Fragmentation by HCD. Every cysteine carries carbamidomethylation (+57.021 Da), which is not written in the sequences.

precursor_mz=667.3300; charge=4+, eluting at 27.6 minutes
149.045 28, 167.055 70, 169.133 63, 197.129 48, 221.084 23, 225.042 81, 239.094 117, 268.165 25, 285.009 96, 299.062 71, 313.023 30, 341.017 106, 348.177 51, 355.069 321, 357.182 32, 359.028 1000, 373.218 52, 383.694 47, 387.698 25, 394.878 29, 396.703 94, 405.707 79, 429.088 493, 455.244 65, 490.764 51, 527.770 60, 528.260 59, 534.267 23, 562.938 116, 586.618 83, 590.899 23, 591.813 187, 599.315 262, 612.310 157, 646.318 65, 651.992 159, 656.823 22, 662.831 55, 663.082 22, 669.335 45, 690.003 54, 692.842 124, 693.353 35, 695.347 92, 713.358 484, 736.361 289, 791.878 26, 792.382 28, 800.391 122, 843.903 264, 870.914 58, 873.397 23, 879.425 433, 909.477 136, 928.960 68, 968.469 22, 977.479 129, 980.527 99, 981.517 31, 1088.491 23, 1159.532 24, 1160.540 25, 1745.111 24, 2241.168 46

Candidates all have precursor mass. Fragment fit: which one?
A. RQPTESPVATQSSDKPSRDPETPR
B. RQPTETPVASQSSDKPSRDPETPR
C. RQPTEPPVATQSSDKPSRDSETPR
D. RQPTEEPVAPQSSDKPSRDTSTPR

The answer is RQPTETPVASQSSDKPSRDPETPR, option B.

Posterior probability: 90%
Ions assigned: int PV-CO 169.133 | int PV 197.129 | int PVA 268.165 | b6-H2O++ 348.177 | b6++ 357.182 | y3+ 373.218 | y10+++ 394.878 | b7-H2O++ 396.703 | b7++ 405.707 | b8++ 455.244 | b9++ 490.764 | y9++ 527.770 | y15+++ 562.938 | y16+++ 586.618 | y10++ 591.813 | y5+ 599.315 | b5+ 612.310 | y18+++ 651.992 | precursor-H2O++++ 662.831 | precursor-NH3++++ 663.082 | b19+++ 690.003 | y12++ 692.842 | b6-H2O+ 695.347 | b6+ 713.358 | y13++ 736.361 | y14-NH3++ 791.878 | y14-NH3++ iso1 792.382 | y14++ 800.391 | y15++ 843.903 | y16-NH3++ 870.914 | y16++ 879.425 | b8+ 909.477 | y17++ 928.960 | b18-NH3++ 968.469 | y18++ 977.479 | b9+ 980.527